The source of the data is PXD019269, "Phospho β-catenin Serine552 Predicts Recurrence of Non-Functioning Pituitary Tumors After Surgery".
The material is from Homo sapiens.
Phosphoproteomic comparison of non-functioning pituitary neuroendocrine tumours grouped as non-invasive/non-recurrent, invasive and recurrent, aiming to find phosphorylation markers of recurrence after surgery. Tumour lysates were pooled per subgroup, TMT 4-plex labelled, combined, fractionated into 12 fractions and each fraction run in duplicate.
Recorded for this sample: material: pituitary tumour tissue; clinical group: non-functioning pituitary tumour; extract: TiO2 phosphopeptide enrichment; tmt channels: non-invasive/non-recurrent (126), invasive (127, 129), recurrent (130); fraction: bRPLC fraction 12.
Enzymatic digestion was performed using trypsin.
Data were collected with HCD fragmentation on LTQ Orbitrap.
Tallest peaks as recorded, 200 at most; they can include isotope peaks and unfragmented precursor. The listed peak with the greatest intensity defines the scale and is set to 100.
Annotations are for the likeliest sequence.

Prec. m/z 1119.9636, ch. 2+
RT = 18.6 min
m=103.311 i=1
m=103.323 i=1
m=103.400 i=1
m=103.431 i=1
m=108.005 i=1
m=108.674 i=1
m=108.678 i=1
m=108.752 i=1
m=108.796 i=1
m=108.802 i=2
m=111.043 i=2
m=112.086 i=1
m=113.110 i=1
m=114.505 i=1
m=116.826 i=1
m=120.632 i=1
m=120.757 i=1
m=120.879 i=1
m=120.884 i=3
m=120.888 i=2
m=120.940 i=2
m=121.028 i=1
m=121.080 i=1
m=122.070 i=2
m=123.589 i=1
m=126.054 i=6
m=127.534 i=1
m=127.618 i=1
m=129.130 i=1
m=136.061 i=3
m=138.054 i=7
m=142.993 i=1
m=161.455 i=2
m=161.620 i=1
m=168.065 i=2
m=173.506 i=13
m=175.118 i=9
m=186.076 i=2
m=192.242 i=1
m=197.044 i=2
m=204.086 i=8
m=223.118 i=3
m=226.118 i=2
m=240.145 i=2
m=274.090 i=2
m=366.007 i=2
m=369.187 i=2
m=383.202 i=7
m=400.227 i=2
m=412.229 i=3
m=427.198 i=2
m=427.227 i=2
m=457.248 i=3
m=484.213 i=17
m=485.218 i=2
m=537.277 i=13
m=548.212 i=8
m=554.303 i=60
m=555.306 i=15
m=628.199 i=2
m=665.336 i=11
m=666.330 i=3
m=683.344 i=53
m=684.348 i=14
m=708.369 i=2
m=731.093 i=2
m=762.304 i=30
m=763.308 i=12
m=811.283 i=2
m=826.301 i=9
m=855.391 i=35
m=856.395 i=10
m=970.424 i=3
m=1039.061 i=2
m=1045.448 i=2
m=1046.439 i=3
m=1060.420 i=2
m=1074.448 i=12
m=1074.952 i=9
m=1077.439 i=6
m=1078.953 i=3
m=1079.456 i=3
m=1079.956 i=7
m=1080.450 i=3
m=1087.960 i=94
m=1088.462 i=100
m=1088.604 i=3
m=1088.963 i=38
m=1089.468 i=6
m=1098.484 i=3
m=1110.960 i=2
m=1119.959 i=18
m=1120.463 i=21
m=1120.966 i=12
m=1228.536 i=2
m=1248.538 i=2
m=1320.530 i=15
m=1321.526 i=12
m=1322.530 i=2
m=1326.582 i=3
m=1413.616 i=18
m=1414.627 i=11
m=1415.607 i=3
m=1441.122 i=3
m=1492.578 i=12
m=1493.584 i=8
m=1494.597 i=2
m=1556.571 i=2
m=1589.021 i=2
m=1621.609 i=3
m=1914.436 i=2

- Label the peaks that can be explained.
  112.086 R-17 immonium | 129.130 tag reporter | 175.118 y1 | 226.118 internal PQ | 240.145 b2-64 | 369.187 b3-64 | 383.202 y3-17 | 400.227 y3 | 457.248 y4 | 484.213 b4-64 | 485.218 b4-64 isotope | 537.277 y5-17 | 548.212 b4 | 554.303 y5 | 555.306 y5 isotope | 665.336 y6-18 | 683.344 y6 | 684.348 y6 isotope | 762.304 b6-64 | 763.308 b6-64 isotope | 826.301 b6 | 855.391 y8 | 856.395 y8 isotope | 970.424 y9 | 1046.439 y18^2 | 1077.439 b9-64 | 1087.960 precursor-64^2 | 1088.462 precursor-64^2 isotope | 1088.963 precursor-64^2 2nd isotope | 1089.468 precursor-64^2 3rd isotope | 1098.484 y10 | 1110.960 precursor-18^2 | 1119.959 precursor^2 | 1120.463 precursor^2 isotope | 1120.966 precursor^2 2nd isotope | 1320.530 b11-64 | 1321.526 b11-64 isotope | 1322.530 b11-64 2nd isotope | 1326.582 y12 | 1413.616 y13 | 1414.627 y13 isotope | 1492.578 b13-64 | 1493.584 b13-64 isotope | 1494.597 b13-64 2nd isotope | 1556.571 b13 | 1621.609 b14-64

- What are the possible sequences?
  M(ox)REDYDSVEQDGDEPGPQR 99%

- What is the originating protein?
  RNA-binding protein 8A (RBM8A, Q9Y5S9), residues 50 to 68.

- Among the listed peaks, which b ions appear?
  b4, b6 and b13.

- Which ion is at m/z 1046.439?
  m/z 1046.439 is identified as y18^2, representing the last 18 residues (REDYDSVEQDGDEPGPQR), charge 2+.